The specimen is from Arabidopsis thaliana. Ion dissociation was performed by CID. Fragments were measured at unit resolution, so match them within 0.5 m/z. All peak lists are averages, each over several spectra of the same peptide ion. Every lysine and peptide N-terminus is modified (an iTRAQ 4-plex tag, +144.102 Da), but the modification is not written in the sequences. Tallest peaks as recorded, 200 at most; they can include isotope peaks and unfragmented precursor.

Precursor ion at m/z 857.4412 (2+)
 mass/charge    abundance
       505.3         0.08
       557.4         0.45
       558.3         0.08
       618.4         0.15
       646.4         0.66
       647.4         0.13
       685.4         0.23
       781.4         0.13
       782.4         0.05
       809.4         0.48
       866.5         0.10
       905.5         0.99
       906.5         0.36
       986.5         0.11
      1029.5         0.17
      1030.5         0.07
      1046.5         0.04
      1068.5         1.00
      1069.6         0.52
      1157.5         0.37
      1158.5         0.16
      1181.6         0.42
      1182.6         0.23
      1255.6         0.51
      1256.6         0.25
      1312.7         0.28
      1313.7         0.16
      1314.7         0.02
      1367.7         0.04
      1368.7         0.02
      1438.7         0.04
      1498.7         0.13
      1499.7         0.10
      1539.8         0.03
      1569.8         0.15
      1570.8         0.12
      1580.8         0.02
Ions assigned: 1068.5: y9, 905.5: y8, 646.4: b5, 1069.6: y9 isotope, 809.4: b6, 557.4: y5, 1181.6: y10, 1157.5: b9, 906.5: y8 isotope, 1312.7: y11, 685.4: y6, 1182.6: y10 isotope, 1029.5: b8, 1158.5: b9 isotope, 1313.7: y11 isotope, 618.4: a5, 781.4: a6, 647.4: b5 isotope, 1498.7: y13, 1499.7: y13 isotope, 866.5: b7, 505.3: a4, 558.3: y5 isotope, 1030.5: b8 isotope, 1438.7: b12, 1367.7: b11, 1539.8: b13, 1368.7: b11 isotope
Likeliest peptide: AGEMLYGYQPLATR (99%)
Elemental formula: C74[13C]3H120N19[15N]O22S | Share of listed intensity explained: 86% | Cleavages seen: 11 of 13